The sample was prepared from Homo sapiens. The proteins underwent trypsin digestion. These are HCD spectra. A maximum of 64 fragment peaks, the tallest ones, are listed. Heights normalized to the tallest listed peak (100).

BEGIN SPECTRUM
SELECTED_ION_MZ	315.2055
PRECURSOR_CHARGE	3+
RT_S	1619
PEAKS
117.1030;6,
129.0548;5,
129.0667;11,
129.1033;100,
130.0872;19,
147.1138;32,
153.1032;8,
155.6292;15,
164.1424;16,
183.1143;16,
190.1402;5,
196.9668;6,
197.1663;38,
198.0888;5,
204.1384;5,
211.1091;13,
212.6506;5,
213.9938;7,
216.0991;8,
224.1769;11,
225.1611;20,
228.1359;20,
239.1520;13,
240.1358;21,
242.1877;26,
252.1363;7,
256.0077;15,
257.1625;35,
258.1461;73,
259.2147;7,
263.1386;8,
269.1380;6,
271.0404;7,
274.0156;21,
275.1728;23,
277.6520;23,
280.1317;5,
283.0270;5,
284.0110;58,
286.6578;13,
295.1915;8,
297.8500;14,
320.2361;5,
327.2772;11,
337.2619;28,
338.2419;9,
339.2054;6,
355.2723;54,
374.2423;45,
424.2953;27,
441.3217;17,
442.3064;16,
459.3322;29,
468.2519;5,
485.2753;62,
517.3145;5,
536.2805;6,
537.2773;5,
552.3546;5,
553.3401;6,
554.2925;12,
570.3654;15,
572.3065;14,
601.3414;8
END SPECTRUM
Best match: KLISQVQK - 99%
Calculated mass: 942.5862 Da
Precursor mass error: +8.9 ppm
Intensity explained: 59%
Source protein: Condensin-2 complex subunit D3 (NCAPD3, P42695)
Residues: 1187-1194
Precursor neutral mass: 942.595 Da
Residues whose order the peaks leave open: K1-L2
Annotation: 147.11 [y1]; 275.17 [y2]; 374.24 [y3]; 242.19 [b2]; 355.27 [b3]; 442.31 [b4]; 570.37 [b5]; 129.10 [y1-H2O]; 130.09 [y1-NH3]; 257.16 [y2-H2O]; 258.15 [y2-NH3]; 485.28 [y4-NH3]; 572.31 [y5-NH3]; 286.66 [y5-NH3^2]; 224.18 [b2-H2O]; 225.16 [b2-NH3]; 337.26 [b3-H2O]; 338.24 [b3-NH3]; 424.30 [b4-H2O]; 212.65 [b4-H2O^2]; 552.35 [b5-H2O]; 553.34 [b5-NH3]; 327.28 [a3]; 198.09 [int. SQ-H2O]; 216.10 [int. SQ]; 228.14 [int. QV]